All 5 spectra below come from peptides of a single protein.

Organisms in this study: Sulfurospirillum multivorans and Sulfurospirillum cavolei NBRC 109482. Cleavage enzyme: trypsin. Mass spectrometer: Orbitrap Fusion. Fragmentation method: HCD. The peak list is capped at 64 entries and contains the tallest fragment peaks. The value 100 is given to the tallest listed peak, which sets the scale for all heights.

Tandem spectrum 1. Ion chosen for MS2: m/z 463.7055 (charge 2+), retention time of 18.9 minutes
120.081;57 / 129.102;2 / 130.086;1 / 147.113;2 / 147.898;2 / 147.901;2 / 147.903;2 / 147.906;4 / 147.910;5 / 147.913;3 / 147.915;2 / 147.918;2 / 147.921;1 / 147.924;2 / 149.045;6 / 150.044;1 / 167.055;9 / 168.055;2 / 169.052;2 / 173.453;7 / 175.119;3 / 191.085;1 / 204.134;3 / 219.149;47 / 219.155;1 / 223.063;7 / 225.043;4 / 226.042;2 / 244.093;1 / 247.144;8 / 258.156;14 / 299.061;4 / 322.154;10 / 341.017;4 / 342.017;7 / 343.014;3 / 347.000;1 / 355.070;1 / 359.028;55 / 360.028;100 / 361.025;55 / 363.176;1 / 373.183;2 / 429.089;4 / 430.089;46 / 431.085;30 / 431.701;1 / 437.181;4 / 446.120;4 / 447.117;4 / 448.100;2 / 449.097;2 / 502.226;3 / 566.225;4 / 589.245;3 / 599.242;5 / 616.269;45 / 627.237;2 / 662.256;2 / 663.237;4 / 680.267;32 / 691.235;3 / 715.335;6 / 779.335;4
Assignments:
- immonium F, 120.081
- a2, 219.149
- y5-CH4SO, 616.269
- y5, 680.267
- y2-CH4SO, 258.156
- y2, 322.154
- b2, 247.144
- y6-CH4SO, 715.335
- y6, 779.335
- y4, 566.225
- y5-NH3, 663.237
- y3, 437.181
- y4-CH4SO, 502.226
- y1, 175.119
- y5-H2O, 662.256
- y3-CH4SO, 373.183
Interpretation: FVNEDM(ox)R
Chance of being right: 0.99

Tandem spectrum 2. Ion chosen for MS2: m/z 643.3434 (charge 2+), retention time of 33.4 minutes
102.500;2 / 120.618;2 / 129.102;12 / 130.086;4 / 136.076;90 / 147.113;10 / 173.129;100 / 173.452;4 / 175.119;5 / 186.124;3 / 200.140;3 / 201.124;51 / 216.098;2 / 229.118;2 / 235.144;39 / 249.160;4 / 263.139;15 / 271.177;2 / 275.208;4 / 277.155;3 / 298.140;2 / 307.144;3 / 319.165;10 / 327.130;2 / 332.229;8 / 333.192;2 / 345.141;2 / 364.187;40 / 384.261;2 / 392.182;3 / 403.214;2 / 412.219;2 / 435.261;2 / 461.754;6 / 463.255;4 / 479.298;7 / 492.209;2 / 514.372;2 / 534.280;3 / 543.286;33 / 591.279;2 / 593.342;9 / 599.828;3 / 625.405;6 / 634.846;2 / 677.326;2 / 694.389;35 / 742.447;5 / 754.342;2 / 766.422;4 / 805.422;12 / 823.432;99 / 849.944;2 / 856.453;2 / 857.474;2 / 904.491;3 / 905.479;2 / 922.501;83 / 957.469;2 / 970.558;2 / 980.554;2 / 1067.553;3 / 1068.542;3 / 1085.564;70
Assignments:
- a2, 173.129
- y7, 823.432
- immonium Y, 136.076
- y8, 922.501
- y9, 1085.564
- b2, 201.124
- b3, 364.187
- internal YV-CO, 235.144
- y6, 694.389
- y9²⁺, 543.286
- internal YV, 263.139
- y7-H2O, 805.422
- y1-H2O, 129.102
- y1, 147.113
- y5, 593.342
- y3, 332.229
- y4, 479.298
- y8²⁺, 461.754
- y1-NH3, 130.086
- b4, 463.255
- y2, 275.208
- internal LY-CO, 249.160
- y8-H2O, 904.491
- y9-H2O, 1067.553
- y9-NH3, 1068.542
- y10²⁺, 599.828
- internal GK, 186.124
- internal YVE, 392.182
- y9-H2O²⁺, 534.280
- internal LY, 277.155
- internal FGK, 333.192
- internal TN, 216.098
- internal VE, 229.118
- a4, 435.261
- y8-NH3, 905.479
- internal ETN, 345.141
- y7²⁺, 412.219
- internal ETN-H2O, 327.130
- y7-H2O²⁺, 403.214
- internal ETNF, 492.209
Interpretation: SLYVETNFGKK
Chance of being right: 0.99

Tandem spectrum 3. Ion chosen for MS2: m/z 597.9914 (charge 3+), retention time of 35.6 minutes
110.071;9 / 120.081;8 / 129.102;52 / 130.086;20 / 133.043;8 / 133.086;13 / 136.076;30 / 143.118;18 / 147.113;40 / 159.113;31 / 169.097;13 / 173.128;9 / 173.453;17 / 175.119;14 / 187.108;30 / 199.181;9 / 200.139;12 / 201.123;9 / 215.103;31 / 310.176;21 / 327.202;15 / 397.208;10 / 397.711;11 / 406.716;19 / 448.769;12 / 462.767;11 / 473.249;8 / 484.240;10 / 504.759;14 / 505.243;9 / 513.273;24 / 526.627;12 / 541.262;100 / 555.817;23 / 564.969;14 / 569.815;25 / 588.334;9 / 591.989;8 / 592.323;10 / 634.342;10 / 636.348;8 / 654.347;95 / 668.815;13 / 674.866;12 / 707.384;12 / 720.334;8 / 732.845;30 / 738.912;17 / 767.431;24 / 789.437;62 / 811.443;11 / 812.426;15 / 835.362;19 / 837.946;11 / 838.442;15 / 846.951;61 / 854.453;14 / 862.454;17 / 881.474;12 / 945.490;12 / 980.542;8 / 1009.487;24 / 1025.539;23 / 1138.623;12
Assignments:
- y5, 541.262
- y6, 654.347
- y14²⁺, 789.437
- y15²⁺, 846.951
- y1-H2O, 129.102
- y1, 147.113
- b2, 215.103
- a2, 187.108
- immonium Y, 136.076
- b10²⁺, 569.815
- b9²⁺, 513.273
- y7, 767.431
- b9, 1025.539
- y2, 310.176
- y1-NH3, 130.086
- b7²⁺, 406.716
- y13²⁺, 738.912
- y15-NH3²⁺, 838.442
- b7, 812.426
- internal VNI, 327.202
- y15³⁺, 564.969
- b9-NH3²⁺, 504.759
- y12²⁺, 674.866
- y8, 881.474
- b10, 1138.623
- y14³⁺, 526.627
- y15-H2O²⁺, 837.946
- b7-H2O²⁺, 397.711
- prec-H2O³⁺ isotope, 592.323
- y4, 484.240
- y3, 397.208
- prec-H2O³⁺, 591.989
- y9, 980.542
Interpretation: VDTKRPDVNIIGSSYK
Chance of being right: 0.99

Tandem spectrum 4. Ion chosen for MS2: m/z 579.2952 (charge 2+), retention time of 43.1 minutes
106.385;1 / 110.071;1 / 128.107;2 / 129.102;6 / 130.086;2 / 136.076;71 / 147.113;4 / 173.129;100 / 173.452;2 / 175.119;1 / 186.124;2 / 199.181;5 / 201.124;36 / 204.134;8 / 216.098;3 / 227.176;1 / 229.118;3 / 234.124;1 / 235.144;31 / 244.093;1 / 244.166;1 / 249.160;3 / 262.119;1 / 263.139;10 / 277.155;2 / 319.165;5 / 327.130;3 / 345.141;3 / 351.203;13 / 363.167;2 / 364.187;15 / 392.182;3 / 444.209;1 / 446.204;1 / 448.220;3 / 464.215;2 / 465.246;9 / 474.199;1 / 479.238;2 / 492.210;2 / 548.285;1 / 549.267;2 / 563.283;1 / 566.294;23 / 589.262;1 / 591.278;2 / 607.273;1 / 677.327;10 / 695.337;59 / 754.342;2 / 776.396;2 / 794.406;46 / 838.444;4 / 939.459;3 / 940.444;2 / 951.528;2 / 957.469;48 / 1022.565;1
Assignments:
- a2, 173.129
- immonium Y, 136.076
- y6, 695.337
- y8, 957.469
- y7, 794.406
- b2, 201.124
- internal YV-CO, 235.144
- y5, 566.294
- b3, 364.187
- y3, 351.203
- y6-H2O, 677.327
- internal YV, 263.139
- y4, 465.246
- y2, 204.134
- y1-H2O, 129.102
- y1, 147.113
- internal ETN, 345.141
- internal ETN-H2O, 327.130
- internal LY-CO, 249.160
- internal TN, 216.098
- y8-H2O, 939.459
- y4-NH3, 448.220
- internal VE, 229.118
- internal YVE, 392.182
- internal ETNF, 492.210
- y5-NH3, 549.267
- y7-H2O, 776.396
- y1-NH3, 130.086
- y8-NH3, 940.444
- internal TNF, 363.167
- y2-H2O, 186.124
- y8²⁺, 479.238
- internal LY, 277.155
- internal VETN, 444.209
- internal NF, 262.119
- y5-H2O, 548.285
- internal NF-CO, 234.124
Interpretation: SLYVETNFGK
Chance of being right: 0.99

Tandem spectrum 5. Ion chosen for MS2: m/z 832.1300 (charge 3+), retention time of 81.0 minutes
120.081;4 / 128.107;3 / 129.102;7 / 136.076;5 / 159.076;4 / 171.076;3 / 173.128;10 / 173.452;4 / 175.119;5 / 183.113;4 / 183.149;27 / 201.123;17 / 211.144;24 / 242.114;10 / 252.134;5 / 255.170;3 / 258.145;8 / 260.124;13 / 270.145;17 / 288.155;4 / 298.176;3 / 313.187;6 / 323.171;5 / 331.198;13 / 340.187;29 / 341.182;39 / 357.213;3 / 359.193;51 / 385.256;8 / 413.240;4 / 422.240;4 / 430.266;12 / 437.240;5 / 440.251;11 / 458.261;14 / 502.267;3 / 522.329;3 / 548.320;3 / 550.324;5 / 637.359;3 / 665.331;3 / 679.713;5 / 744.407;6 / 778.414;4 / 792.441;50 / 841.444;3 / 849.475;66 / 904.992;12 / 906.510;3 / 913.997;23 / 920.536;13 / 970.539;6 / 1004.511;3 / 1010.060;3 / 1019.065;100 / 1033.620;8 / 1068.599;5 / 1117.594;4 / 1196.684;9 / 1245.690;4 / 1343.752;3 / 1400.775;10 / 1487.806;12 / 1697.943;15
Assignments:
- y17²⁺, 1019.065
- y14²⁺, 849.475
- b4, 359.193
- y6, 792.441
- b4-H2O, 341.182
- internal PIE, 340.187
- internal PI-CO, 183.149
- internal PI, 211.144
- y15²⁺, 913.997
- b3-H2O, 270.145
- b2, 201.123
- y14, 1697.943
- b5, 458.261
- a4, 331.198
- y7, 920.536
- internal TSA, 260.124
- y15-H2O²⁺, 904.992
- y12, 1487.806
- a5, 430.266
- b5-H2O, 440.251
- internal TSA-H2O, 242.114
- a2, 173.128
- y11, 1400.775
- y9, 1196.684
- y8, 1033.620
- y3, 385.256
- internal SAV, 258.145
- y12²⁺, 744.407
- y16²⁺, 970.539
- y1, 175.119
- y18²⁺, 1068.599
- internal PIEPI, 550.324
- immonium Y, 136.076
- internal PIEP, 437.240
- b2-H2O, 183.113
- immonium F, 120.081
- internal SA, 159.076
- b3, 288.155
- internal PISGFY, 665.331
- y10, 1343.752
- internal PIEPIS, 637.359
- y17-H2O²⁺, 1010.060
- internal PIS, 298.176
- internal PISGF, 502.267
- y4, 548.320
Interpretation: VTSAVPIEPISGFYLKPFYPLR
Chance of being right: 0.99

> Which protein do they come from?
Periplasmic peptidase (SMUL_0321, A0AA86DX51, Sulfurospirillum multivorans).

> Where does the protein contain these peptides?
VDTKRPDVNIIGSSYK (139-154), SLYVETNFGK (174-183), SLYVETNFGKK (174-184), FVNEDMR (274-280), VTSAVPIEPISGFYLKPFYPLR (290-311).

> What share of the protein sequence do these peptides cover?
Coverage 12% (56/456 residues).